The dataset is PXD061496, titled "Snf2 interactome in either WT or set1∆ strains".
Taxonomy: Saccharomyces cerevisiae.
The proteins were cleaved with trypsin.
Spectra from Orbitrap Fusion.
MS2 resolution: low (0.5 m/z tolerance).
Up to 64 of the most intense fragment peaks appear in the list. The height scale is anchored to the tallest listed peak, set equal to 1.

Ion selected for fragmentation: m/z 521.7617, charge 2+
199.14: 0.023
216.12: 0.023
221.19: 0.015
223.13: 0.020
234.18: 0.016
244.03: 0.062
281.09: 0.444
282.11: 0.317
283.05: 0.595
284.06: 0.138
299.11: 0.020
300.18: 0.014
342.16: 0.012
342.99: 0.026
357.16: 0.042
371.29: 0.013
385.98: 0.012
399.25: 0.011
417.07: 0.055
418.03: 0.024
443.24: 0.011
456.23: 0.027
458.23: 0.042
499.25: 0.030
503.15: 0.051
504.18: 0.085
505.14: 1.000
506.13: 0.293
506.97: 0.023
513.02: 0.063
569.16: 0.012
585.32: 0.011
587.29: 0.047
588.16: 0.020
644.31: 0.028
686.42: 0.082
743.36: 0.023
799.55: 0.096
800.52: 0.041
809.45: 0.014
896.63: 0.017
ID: GE[Carbamidomethyl]LVESHSK
ID confidence: 0.20
Other candidates: [Carbamidomethyl]-GELVESHSK (confidence 0.20); another sequence or form (confidence 0.60)
These differ only in where the modification sits.
Observed mass: 1041.509 Da
Fragment matches (best match):
| m/z | ion |
|---|---|
| 234.18 | y2 |
| 244.03 | b2 |
| 357.16 | b3 |
| 456.23 | b4 |
| 458.23 | y4 |
| 585.32 | b5 |
| 587.29 | y5 |
| 588.16 | y5 iso1 |
| 644.31 | a6 |
| 686.42 | y6 |
| 799.55 | y7 |
| 800.52 | y7 iso1 |